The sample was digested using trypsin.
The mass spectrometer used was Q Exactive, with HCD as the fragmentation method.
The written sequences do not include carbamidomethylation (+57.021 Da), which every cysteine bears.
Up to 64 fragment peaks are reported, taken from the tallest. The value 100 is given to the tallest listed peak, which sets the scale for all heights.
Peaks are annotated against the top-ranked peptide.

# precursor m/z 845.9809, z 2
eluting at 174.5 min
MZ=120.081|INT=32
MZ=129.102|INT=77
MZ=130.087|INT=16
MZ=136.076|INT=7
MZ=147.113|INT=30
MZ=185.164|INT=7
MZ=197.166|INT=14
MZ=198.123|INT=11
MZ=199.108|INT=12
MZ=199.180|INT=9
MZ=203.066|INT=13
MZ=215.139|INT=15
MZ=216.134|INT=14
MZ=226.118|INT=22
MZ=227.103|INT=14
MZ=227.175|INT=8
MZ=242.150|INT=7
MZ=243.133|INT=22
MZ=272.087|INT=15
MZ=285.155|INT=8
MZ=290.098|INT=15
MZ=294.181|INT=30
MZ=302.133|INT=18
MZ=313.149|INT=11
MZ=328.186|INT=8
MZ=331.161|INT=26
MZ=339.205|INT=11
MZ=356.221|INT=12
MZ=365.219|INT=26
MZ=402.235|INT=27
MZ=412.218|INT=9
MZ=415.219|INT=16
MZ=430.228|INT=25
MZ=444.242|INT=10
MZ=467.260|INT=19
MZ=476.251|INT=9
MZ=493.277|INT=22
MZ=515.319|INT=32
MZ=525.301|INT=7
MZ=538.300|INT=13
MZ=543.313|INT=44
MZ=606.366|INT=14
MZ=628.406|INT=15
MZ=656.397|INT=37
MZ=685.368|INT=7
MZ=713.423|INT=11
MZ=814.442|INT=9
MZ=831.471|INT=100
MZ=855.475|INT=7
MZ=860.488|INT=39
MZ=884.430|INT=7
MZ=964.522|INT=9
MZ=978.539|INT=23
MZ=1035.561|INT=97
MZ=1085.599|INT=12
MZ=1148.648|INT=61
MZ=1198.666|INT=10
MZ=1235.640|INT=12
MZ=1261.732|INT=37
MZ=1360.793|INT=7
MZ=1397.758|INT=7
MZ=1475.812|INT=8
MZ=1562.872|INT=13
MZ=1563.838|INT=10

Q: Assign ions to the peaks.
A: [(147.113, "y1 +K"), (294.181, "y2 +F"), (365.219, "y3 +A"), (493.277, "y4 +Q"), (606.366, "y5 +L"), (831.471, "y7 +PQ"), (978.539, "y8 +F"), (1035.561, "y9 +G"), (1148.648, "y10 +L"), (1261.732, "y11 +L"), (1360.793, "y12 +V"), (1475.812, "y13 +D"), (1562.872, "y14 +S"), (216.134, "b2 +KS"), (331.161, "b3 +D"), (430.228, "b4 +V"), (543.313, "b5 +L"), (656.397, "b6 +L"), (713.423, "b7 +G"), (860.488, "b8 +F"), (1085.599, "b10 +PQ"), (129.102, "y1-H2O"), (130.087, "y1-NH3"), (476.251, "y4-NH3"), (814.442, "y7-NH3"), (198.123, "b2-H2O"), (199.108, "b2-NH3"), (313.149, "b3-H2O"), (412.218, "b4-H2O"), (525.301, "b5-H2O"), (402.235, "a4"), (515.319, "a5"), (628.406, "a6"), (199.180, "int(LL-CO)"), (203.066, "int(SD)"), (226.118, "int(PQ)"), (227.175, "int(LL)"), (242.150, "int(QL)"), (302.133, "int(SDV)"), (328.186, "int(DVL)"), (339.205, "int(PQL)"), (415.219, "int(SDVL)"), (467.260, "int(PQLQ)"), (538.300, "int(PQLQA)"), (685.368, "int(PQLQAF)"), (120.081, "imm(F)")]

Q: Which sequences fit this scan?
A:
1. KSDVLLGFPQLQAFK, probability 99%

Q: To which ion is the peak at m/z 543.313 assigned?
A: What appears at m/z 543.313 is b5, namely the first 5 residues (KSDVL), charge 1+.

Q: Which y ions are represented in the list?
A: y1, y2, y3, y4, y5, y7, y8, y9, y10, y11, y12, y13 and y14.

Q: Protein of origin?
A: glutathione transferase (LOC100190440, H0ZRL4), residues 171 to 185; number of other genes with the same peptide: 1.